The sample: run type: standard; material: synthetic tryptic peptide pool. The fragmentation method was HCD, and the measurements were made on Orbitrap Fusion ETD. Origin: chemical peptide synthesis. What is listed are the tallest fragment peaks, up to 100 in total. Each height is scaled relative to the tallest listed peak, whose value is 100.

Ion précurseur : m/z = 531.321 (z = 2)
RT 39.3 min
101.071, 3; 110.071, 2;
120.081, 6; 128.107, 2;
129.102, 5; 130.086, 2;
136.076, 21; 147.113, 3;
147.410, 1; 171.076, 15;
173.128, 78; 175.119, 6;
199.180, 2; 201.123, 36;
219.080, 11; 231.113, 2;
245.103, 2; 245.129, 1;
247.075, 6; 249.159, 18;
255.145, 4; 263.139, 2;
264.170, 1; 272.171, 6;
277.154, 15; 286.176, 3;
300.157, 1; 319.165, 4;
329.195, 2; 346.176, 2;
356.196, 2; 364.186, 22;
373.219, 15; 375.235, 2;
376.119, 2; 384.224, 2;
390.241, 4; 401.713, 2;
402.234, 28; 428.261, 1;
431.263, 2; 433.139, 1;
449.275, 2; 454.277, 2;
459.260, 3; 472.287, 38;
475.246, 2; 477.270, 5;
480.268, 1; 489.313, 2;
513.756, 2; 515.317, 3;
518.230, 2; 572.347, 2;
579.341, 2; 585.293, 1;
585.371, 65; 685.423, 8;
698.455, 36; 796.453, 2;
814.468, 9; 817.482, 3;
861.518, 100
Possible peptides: {"TVYLLVTPR": 0.99}
Formula: C50H84N12O13; Calculated monoisotopic mass: 1060.6281 Da; Intensity explained: 77%; Specificity: one end was not made by the enzyme
Interpreted peaks:
y7	861.518
a2	173.128
y5	585.371
y4	472.287
y6	698.455
b2	201.123
b3	364.186
imm(Y)	136.076
internal YL-CO	249.159
internal YL	277.154
y3	373.219
y2	272.171
y1	175.119
b4	477.270
y2-NH3	255.145
internal YLL	390.241
b4-H2O	459.260
b5-H2O	572.347
a4	449.275
internal VYLL	489.313
y4-H2O	454.277
y7²⁺	431.263
y3-NH3	356.196
b3-H2O	346.176
internal VY	263.139